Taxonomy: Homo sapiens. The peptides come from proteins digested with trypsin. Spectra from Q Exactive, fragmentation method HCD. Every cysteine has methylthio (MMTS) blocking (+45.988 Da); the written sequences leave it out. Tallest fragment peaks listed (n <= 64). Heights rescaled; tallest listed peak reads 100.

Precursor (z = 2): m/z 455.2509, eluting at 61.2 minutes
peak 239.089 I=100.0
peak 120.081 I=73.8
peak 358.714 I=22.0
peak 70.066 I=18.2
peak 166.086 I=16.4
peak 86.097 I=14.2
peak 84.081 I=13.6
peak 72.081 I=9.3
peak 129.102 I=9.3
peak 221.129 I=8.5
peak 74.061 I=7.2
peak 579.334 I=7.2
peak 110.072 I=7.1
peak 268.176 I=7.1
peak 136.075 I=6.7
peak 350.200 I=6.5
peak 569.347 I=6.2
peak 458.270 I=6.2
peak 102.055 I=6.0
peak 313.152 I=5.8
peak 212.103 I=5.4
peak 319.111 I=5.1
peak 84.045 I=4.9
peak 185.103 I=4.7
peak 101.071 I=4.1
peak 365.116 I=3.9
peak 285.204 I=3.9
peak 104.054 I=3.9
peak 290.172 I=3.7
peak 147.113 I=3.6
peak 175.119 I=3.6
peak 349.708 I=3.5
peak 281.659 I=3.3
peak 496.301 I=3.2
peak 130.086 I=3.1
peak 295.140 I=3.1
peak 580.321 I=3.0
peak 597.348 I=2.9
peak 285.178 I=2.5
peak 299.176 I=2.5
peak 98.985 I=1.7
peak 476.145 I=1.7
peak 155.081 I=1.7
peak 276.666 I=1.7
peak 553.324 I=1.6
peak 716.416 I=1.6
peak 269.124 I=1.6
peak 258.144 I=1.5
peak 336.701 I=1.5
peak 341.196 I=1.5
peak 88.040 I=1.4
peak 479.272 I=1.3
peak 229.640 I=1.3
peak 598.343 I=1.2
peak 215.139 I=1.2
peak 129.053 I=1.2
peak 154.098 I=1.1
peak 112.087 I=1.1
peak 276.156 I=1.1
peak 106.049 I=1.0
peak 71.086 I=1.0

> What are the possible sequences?
KRPNTFF [0.90]

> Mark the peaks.
166.086 y1; 313.152 y2; 285.204 b2; 496.301 b4; 597.348 b5; 299.176 b5^2; 268.176 b2-NH3; 479.272 b4-NH3; 579.334 b5-H2O; 580.321 b5-NH3; 290.172 b5-H2O^2; 70.066 P immonium; 74.061 T immonium; 84.081 K-NH3 immonium; 112.087 R-NH3 immonium; 120.081 F immonium

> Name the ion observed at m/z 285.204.
m/z 285.204 is due to b2, that is, the first 2 residues (KR), charge 1+.

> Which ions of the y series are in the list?
y1 and y2.

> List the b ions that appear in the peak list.
b2, b4 and b5.